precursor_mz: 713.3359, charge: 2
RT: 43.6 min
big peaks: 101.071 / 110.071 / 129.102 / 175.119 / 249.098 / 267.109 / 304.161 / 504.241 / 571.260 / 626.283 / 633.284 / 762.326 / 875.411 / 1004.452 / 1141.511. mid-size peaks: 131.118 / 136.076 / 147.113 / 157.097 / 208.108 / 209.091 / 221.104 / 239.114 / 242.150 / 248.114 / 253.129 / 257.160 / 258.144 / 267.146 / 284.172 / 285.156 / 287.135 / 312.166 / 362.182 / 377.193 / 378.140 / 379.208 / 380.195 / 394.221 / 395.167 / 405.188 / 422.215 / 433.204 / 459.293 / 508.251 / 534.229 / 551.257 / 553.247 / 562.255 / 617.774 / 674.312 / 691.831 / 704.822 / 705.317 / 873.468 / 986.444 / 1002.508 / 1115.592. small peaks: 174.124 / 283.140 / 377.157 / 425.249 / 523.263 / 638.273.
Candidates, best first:
* (carb)-LQHELEEAEER	0.50
* (carb)-IQHELEEAEER	0.50
These differ only by I and L, which have the same mass.
Precursor neutral mass: 1424.657 Da
Peak assignments under the best match: 875.411 -> y7+, 1004.452 -> y8+, 110.071 -> imm(H), 571.260 -> y9++, 1141.511 -> y9+, 762.326 -> y6+, 304.161 -> y2+, 267.109 -> internal HE, 633.284 -> y5+, 175.119 -> y1+, 504.241 -> y4+, 101.071 -> imm(Q), 249.098 -> internal HE-H2O, 129.102 -> a1+, 626.283 -> b10++, 551.257 -> b4+, 986.444 -> y8-H2O+, 422.215 -> b3+, 157.097 -> b1+, 534.229 -> b4-NH3+, 239.114 -> internal HE-CO, 405.188 -> b3-NH3+, 553.247 -> b9-NH3++, 362.182 -> internal HEL-H2O, 257.160 -> a2+, 508.251 -> internal QHEL, 395.167 -> internal QHE, 267.146 -> b2-H2O+, 394.221 -> a3+, 704.822 -> prec-NH3++, 433.204 -> y3+, 285.156 -> b2+, 562.255 -> y9-H2O++, 380.195 -> internal HEL, 287.135 -> y2-NH3+, 377.157 -> internal QHE-H2O, 523.263 -> a4+

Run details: Taxonomy: Homo sapiens. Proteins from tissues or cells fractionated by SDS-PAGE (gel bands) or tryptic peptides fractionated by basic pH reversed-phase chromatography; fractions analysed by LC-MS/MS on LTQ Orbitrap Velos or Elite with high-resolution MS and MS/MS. Sample conditions: clinical group: histologically normal; time: adult; material: esophagus; extract: basic reversed-phase peptide fractionation; method: basic reversed-phase fractionation, LTQ Orbitrap Velos; fraction: 15. Protease used: trypsin. How were the ions fragmented? By HCD.